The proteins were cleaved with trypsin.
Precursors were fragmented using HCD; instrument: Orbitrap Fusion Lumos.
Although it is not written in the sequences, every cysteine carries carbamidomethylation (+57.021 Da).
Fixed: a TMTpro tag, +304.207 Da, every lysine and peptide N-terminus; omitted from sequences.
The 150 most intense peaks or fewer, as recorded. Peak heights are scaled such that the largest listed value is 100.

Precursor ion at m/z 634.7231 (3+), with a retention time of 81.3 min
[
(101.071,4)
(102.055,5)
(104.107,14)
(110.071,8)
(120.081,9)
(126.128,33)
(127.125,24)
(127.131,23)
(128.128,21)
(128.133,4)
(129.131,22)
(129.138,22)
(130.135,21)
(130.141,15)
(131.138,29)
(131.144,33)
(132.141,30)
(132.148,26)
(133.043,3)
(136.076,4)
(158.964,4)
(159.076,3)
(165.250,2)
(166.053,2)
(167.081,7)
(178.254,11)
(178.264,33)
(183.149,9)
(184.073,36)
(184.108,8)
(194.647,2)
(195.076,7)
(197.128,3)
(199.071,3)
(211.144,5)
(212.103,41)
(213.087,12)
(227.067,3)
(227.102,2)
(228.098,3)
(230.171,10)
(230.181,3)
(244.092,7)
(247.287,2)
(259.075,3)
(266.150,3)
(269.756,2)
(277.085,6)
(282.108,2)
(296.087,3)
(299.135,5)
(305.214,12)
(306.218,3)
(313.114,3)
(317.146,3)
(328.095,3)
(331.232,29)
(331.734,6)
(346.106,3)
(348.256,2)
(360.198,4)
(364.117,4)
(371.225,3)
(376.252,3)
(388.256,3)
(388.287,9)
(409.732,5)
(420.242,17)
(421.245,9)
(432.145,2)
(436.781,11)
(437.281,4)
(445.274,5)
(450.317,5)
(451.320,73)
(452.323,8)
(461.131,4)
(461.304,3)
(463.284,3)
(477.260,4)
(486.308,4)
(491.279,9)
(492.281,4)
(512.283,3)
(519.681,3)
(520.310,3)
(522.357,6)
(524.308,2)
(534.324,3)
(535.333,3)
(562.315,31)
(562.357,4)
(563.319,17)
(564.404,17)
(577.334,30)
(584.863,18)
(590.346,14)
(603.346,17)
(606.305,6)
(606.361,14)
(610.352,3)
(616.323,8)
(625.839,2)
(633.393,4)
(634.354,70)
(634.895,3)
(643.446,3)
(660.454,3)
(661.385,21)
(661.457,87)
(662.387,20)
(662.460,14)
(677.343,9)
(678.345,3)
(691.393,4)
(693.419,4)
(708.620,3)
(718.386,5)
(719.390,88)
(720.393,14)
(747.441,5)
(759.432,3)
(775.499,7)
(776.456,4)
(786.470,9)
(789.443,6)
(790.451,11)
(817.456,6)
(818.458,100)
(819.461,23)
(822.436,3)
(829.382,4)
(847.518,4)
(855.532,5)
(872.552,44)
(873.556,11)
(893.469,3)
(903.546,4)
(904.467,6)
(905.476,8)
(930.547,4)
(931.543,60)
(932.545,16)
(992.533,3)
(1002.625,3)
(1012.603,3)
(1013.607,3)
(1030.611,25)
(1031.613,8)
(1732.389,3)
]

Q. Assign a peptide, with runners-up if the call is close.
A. DGLEVIVPNPIK (0.99)

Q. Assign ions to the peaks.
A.
ion	m/z
Imm-E	102.055
reporter ion	126.128
reporter ion	127.125
reporter ion	127.131
reporter ion	128.128
reporter ion	128.133
reporter ion	129.131
reporter ion	129.138
reporter ion	130.135
reporter ion	130.141
reporter ion	131.138
reporter ion	131.144
reporter ion	132.141
reporter ion	132.148
int PI-CO	183.149
int PN-CO	184.108
int VP	197.128
int PI	211.144
int PN	212.103
whole tag	305.214
whole tag M+1	306.218
y3++	331.232
y3++ M+1	331.734
y4++	388.256
b1+	420.242
b1+ M+1	421.245
y5++	436.781
y5++ M+1	437.281
y1+	451.320
y1+ M+1	452.323
b2+	477.260
a3+	562.357
y2+	564.404
b3+	590.346
y3-H2O+	643.446
y3+	661.457
y3+ M+1	662.460
a4+	691.393
b4+	719.390
b4+ M+1	720.393
y4+	775.499
b5+	818.458
b5+ M+1	819.461
y5-NH3+	855.532
y5+	872.552
y5+ M+1	873.556
a6+	903.546
b6+	931.543
b6+ M+1	932.545
b7-H2O+	1012.603
b7-H2O+ M+1	1013.607
b7+	1030.611
b7+ M+1	1031.613

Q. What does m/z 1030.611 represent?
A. m/z: 1030.611 | Ion: b7+ | Description: the first 7 residues (DGLEVIV), charge 1+